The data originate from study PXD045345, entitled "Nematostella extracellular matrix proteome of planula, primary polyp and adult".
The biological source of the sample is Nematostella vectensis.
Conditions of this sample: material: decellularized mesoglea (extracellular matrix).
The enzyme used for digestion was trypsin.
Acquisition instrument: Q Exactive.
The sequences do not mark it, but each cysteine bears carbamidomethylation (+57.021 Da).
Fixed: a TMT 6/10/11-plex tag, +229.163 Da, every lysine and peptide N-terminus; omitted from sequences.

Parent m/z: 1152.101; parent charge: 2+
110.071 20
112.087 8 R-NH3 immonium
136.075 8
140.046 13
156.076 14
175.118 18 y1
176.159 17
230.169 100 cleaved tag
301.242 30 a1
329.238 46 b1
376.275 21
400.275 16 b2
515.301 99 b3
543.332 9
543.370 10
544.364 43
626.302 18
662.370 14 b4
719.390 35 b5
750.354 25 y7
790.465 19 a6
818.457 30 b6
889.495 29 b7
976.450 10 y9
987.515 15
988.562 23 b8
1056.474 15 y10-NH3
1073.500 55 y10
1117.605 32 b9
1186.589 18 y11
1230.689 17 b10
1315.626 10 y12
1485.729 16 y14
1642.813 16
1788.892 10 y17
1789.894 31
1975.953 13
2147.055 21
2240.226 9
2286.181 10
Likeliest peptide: VADFGVAVELPPEGCITSGR
Assignment confidence: very high
Runners-up: nothing close
Modifications: only the fixed ones
Theoretical neutral mass: 2302.1830 Da
Intensity explained: 70%
Bond coverage: 13 of 19
Protein match: Peripheral plasma membrane protein CASK (NEMVEDRAFT_v1g209174, A7SAA1)
Position in protein: 166-185
Protein's organism: Nematostella vectensis
Measured neutral mass: 2302.187 Da
Order taken from the database: P12-E13, G14-G19